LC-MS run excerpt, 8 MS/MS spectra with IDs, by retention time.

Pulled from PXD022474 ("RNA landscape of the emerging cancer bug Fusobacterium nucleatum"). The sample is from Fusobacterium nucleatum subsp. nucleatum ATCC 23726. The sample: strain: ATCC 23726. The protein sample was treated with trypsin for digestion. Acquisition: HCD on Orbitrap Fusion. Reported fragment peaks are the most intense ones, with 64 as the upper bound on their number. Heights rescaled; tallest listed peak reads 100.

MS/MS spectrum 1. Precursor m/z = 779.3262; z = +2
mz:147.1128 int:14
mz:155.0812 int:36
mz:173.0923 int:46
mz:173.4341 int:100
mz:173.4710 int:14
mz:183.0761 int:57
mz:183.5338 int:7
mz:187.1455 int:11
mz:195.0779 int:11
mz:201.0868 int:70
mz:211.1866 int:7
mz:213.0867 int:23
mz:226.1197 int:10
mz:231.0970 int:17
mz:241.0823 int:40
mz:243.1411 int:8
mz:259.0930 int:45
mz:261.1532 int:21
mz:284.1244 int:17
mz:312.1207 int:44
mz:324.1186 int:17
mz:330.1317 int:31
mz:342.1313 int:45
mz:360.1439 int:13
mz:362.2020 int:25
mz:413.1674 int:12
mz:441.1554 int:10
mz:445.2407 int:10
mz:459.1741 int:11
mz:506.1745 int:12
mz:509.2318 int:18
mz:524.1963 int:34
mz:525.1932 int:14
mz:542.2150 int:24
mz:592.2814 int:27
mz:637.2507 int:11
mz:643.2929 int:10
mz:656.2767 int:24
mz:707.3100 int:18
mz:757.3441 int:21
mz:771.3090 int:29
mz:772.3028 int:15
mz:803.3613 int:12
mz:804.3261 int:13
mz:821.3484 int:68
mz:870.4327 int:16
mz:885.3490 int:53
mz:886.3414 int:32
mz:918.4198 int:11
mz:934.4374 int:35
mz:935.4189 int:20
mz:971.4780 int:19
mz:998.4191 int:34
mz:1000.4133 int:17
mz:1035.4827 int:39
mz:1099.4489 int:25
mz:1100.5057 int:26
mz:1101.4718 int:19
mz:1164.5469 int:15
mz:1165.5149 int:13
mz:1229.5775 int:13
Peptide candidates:
1. EAEETLNDM(+15.99)M(+15.99)TNK [99%]
Peak annotations:
147.1128: y_1
173.0923: a_2
183.0761: b_2-H2O
201.0868: b_2
261.1532: y_2
312.1207: b_3-H2O
330.1317: b_3
362.2020: y_3
441.1554: b_4-H2O
445.2407: y_4-CH4SO
459.1741: b_4
509.2318: y_4
542.2150: b_5-H2O
656.2767: y_5
771.3090: y_6
821.3484: y_7-CH4SO
885.3490: y_7
998.4191: y_8
1035.4827: y_9-CH4SO

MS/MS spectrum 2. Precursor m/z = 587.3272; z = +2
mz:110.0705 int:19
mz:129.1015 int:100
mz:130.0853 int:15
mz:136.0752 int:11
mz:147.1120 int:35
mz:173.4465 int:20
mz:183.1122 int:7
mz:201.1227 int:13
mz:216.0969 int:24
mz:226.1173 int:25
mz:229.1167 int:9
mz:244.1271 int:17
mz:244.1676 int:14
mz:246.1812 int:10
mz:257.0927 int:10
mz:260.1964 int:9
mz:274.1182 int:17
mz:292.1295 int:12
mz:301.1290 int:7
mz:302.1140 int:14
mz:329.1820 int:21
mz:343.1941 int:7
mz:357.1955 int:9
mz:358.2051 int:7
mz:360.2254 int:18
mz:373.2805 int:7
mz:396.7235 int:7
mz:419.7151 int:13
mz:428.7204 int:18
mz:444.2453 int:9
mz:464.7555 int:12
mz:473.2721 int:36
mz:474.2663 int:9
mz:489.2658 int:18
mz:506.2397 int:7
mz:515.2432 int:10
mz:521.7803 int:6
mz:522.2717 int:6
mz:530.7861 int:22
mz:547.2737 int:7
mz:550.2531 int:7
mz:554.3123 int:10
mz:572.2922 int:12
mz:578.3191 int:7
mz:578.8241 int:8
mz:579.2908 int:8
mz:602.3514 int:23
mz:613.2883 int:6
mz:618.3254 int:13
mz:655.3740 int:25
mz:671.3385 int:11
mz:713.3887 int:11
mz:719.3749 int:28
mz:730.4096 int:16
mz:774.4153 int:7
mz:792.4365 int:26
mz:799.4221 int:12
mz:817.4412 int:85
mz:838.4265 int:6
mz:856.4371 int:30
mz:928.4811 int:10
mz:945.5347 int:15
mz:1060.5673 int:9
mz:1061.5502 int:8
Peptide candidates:
1. LDKSQLENVK [99%]
Peak annotations:
129.1015: y_1-H2O
130.0853: y_1-NH3
147.1120: y_1
201.1227: a_2
216.0969: int SQ
229.1167: b_2
244.1271: int DK
246.1812: y_2
329.1820: int SQL
343.1941: b_6++
357.1955: y_6-NH3++
360.2254: y_3
444.2453: b_4
464.7555: y_8-NH3++
473.2721: y_8++
489.2658: y_4
521.7803: y_9-H2O++
522.2717: y_9-NH3++
530.7861: y_9++
578.3191: prec-H2O++
578.8241: prec-H2O++ isotope
602.3514: y_5
713.3887: y_6-NH3
730.4096: y_6
799.4221: y_7-H2O
817.4412: y_7
928.4811: b_8
945.5347: y_8
1060.5673: y_9

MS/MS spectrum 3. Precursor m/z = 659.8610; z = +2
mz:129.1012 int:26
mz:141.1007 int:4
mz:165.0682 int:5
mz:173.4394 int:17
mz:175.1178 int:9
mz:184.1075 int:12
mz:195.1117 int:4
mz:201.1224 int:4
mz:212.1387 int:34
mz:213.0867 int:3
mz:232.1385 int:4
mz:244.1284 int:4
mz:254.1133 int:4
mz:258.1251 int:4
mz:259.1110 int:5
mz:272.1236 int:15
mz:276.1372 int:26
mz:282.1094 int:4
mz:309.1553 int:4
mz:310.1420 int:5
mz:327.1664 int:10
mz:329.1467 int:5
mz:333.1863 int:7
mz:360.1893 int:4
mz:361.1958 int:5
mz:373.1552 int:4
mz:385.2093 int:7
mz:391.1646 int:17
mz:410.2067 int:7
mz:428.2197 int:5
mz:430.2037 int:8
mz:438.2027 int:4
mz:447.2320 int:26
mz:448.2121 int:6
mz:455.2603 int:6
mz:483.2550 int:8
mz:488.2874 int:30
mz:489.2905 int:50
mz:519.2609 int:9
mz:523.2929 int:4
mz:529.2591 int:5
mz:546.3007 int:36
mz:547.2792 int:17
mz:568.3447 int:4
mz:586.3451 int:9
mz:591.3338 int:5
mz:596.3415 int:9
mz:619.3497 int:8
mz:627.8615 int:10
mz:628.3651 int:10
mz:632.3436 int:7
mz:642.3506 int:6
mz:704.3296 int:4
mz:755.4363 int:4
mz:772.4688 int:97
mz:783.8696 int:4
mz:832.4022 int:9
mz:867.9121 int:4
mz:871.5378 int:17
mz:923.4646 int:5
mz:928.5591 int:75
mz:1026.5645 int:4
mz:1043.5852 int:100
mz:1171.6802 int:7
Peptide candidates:
1. M(+15.99)KDGVILVNTGR [99%]
Peak annotations:
175.1178: y_1
212.1387: b_2-CH4SO
232.1385: y_2
244.1284: int KD
258.1251: b_2-H2O
259.1110: b_2-NH3
272.1236: int DGV
276.1372: b_2
327.1664: b_3-CH4SO
333.1863: y_3
373.1552: b_3-H2O
385.2093: int DGVI
391.1646: b_3
430.2037: y_4-NH3
447.2320: y_4
483.2550: b_5-CH4SO
546.3007: y_5
586.3451: y_11++
596.3415: b_6-CH4SO
627.8615: prec-CH4SO++
628.3651: prec-CH4SO++ isotope
755.4363: y_7-NH3
772.4688: y_7
871.5378: y_8
928.5591: y_9
1026.5645: y_10-NH3
1043.5852: y_10
1171.6802: y_11

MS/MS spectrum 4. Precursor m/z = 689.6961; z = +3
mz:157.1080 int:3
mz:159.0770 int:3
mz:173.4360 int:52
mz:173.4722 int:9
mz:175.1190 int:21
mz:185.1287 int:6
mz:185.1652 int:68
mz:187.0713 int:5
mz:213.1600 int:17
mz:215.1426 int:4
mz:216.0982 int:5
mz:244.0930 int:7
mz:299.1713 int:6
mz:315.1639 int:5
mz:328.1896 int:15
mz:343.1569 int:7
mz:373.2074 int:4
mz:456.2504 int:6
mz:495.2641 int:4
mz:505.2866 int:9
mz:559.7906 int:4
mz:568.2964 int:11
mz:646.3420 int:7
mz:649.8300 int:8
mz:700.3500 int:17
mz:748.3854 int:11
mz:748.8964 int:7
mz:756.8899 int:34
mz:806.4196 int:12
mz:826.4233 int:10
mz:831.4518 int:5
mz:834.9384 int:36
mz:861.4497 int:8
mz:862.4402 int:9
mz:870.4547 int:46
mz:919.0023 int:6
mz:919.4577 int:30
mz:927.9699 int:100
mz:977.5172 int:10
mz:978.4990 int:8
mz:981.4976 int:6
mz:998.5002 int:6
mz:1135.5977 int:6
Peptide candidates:
1. LVDAGVLTYHHNLESSRR [99%]
Peak annotations:
157.1080: y_1-H2O
159.0770: int DA-CO
175.1190: y_1
185.1652: a_2
187.0713: int DA
213.1600: b_2
244.0930: int DAG
328.1896: b_3
456.2504: b_5
505.2866: y_4
568.2964: y_9++
649.8300: y_10++
700.3500: y_11++
748.3854: y_12-NH3++
756.8899: y_12++
806.4196: y_13++
826.4233: y_14-NH3++
834.9384: y_14++
861.4497: y_7
870.4547: y_15++
919.4577: y_16-NH3++
927.9699: y_16++
977.5172: y_17++
981.4976: y_8-NH3
998.5002: y_8
1135.5977: y_9

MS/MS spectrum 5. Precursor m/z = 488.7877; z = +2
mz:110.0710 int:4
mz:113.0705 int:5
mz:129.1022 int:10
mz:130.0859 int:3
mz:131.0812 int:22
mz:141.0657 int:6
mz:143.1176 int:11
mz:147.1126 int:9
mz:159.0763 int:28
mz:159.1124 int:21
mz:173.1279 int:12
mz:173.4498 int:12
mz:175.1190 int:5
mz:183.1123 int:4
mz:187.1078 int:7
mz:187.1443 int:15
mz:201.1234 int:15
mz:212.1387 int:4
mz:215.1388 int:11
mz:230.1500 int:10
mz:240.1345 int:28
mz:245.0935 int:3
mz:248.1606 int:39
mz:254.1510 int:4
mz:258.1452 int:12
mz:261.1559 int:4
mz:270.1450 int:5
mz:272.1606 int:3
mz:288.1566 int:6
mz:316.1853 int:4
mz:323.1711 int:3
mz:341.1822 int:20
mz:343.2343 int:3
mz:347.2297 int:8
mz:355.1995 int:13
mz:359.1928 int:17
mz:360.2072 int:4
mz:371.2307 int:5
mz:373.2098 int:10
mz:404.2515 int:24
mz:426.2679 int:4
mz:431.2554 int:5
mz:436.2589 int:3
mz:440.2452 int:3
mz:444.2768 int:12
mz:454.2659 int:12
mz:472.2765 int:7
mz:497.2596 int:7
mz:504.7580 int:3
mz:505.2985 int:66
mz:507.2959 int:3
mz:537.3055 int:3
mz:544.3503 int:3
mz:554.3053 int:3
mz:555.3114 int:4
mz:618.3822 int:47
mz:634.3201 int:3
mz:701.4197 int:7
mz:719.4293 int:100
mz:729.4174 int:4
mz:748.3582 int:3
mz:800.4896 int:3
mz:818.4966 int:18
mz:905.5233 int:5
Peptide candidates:
1. ASVTITGVTK [99%]
Peak annotations:
129.1022: y_1-H2O
130.0859: y_1-NH3
131.0812: a_2
141.0657: b_2-H2O
147.1126: y_1
159.0763: b_2
159.1124: int SV-CO
173.1279: int VT-CO
183.1123: int VT-H2O
187.1078: int SV
187.1443: int TI-CO
201.1234: int VT
215.1388: int TI
230.1500: a_3
240.1345: b_3-H2O
248.1606: y_2
254.1510: int ITG-H2O
258.1452: b_3
270.1450: int SVT-H2O
272.1606: int ITG
288.1566: int SVT
316.1853: int TIT
341.1822: b_4-H2O
347.2297: y_3
359.1928: b_4
371.2307: int ITGV
373.2098: int TITG
404.2515: y_4
454.2659: b_5-H2O
472.2765: b_5
505.2985: y_5
555.3114: b_6-H2O
618.3822: y_6
701.4197: y_7-H2O
719.4293: y_7
729.4174: b_8
800.4896: y_8-H2O
818.4966: y_8
905.5233: y_9

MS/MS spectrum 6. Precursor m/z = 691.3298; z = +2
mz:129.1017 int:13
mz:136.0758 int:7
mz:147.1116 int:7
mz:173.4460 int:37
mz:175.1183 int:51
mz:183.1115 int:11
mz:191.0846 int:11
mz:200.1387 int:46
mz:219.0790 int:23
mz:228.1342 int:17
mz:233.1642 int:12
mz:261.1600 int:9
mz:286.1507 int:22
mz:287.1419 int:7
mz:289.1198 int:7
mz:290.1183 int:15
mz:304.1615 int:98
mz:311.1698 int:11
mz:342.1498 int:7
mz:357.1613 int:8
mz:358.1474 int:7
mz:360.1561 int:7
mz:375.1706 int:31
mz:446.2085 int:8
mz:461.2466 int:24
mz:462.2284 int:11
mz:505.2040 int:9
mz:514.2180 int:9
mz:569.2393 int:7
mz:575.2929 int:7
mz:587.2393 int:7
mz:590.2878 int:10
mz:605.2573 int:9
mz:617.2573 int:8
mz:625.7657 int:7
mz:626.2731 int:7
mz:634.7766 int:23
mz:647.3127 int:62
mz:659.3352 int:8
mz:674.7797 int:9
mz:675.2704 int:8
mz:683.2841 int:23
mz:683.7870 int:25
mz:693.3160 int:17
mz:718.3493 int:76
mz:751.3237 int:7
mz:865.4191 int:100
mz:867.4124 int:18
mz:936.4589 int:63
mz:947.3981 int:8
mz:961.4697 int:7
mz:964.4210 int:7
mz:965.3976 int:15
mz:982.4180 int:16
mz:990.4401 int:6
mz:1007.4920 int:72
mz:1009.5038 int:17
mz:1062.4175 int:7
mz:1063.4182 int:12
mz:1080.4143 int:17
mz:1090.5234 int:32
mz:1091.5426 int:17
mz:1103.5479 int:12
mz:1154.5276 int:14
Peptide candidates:
1. NLM(+15.99)AAFAGESQAR [99%]
Peak annotations:
175.1183: y_1
191.0846: int M(+15.99)A-CO
200.1387: a_2
219.0790: int M(+15.99)A
228.1342: b_2
290.1183: int M(+15.99)AA
311.1698: b_3-CH4SO
357.1613: b_3-H2O
358.1474: b_3-NH3
375.1706: b_3
446.2085: b_4
461.2466: y_4
590.2878: y_5
647.3127: y_6
659.3352: prec-CH4SO++
718.3493: y_7
865.4191: y_8
936.4589: y_9
990.4401: b_10-H2O
1007.4920: y_10
1090.5234: y_11-CH4SO
1154.5276: y_11

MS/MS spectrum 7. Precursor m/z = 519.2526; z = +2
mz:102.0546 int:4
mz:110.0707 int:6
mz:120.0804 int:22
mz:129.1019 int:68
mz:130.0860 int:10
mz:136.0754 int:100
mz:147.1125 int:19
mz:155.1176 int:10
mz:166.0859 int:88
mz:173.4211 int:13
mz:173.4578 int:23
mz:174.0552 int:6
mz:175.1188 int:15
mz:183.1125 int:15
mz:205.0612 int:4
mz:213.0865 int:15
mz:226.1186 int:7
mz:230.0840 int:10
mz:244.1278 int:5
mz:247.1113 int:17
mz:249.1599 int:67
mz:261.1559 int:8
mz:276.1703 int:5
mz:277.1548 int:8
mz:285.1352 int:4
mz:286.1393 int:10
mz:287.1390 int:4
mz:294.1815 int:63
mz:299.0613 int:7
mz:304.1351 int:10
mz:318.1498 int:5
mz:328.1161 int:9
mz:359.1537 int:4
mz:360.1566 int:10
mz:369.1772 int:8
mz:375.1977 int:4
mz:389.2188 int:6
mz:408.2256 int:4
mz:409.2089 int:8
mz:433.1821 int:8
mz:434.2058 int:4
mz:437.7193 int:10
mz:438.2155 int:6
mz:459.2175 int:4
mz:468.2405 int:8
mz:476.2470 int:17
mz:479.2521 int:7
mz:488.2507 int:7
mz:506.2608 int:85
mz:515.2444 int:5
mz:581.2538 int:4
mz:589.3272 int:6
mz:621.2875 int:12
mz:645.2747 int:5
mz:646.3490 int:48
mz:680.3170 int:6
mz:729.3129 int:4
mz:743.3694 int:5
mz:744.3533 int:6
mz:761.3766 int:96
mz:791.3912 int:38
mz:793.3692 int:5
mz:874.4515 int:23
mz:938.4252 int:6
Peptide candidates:
1. VM(+15.99)GIDPDFK [99%]
Peak annotations:
120.0804: F immonium
129.1019: y_1-H2O
130.0860: y_1-NH3
147.1125: y_1
183.1125: b_2-CH4SO
247.1113: b_2
276.1703: y_2-H2O
277.1548: y_2-NH3
286.1393: int GID
294.1815: y_2
304.1351: b_3
318.1498: int M(+15.99)GI
328.1161: int DPD
360.1566: int PDF
409.2089: y_3
488.2507: y_4-H2O
506.2608: y_4
621.2875: y_5
791.3912: y_7
938.4252: y_8
Likely interfering peptide: YLDGLTAER, charge 2, m/z 519.27; its peaks: y_1 175.1188, y_3 375.1977, y_4 476.2470, y_5 589.3272, y_6 646.3490, y_7 761.3766

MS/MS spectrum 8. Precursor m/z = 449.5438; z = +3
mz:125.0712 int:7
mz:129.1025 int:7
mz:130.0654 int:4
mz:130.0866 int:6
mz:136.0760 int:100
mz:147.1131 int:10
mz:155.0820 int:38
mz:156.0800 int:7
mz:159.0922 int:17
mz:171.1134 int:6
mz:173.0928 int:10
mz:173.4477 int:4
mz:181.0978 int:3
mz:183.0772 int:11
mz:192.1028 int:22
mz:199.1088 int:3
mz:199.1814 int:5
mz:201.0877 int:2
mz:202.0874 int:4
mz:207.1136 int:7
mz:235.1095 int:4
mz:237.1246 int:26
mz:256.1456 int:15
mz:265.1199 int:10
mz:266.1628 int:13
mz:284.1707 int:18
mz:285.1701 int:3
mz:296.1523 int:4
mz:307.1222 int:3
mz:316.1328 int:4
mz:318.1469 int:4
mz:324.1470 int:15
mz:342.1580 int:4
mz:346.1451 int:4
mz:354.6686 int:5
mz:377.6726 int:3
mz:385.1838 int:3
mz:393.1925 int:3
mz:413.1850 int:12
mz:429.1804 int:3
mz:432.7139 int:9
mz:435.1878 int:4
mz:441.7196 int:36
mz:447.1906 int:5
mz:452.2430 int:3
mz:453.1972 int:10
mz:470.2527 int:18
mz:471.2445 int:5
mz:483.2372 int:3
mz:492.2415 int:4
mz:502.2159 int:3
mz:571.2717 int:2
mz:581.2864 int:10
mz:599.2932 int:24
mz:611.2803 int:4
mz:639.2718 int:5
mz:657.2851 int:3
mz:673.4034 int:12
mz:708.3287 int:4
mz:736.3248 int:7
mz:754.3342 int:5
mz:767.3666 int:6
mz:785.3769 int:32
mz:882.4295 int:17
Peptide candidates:
1. EAYTPWEWHK [99%]
Peak annotations:
129.1025: y_1-H2O
130.0866: y_1-NH3
136.0760: Y immonium
147.1131: y_1
159.0922: W immonium
171.1134: int TP-CO
173.0928: a_2
181.0978: int TP-H2O
183.0772: b_2-H2O
199.1088: int TP
201.0877: b_2
207.1136: int AY-CO
235.1095: int AY
237.1246: int YT-CO
265.1199: int YT
266.1628: y_2-H2O
284.1707: y_2
296.1523: int WH-CO
316.1328: int WE
324.1470: int WH
346.1451: b_3-H2O
393.1925: y_5++
413.1850: int PWE
432.7139: y_6-H2O++
441.7196: y_6++
447.1906: b_4-H2O
452.2430: y_3-H2O
470.2527: y_3
483.2372: y_7-H2O++
492.2415: y_7++
581.2864: y_4-H2O
599.2932: y_4
639.2718: int WEWH
736.3248: int PWEWH
767.3666: y_5-H2O
785.3769: y_5
882.4295: y_6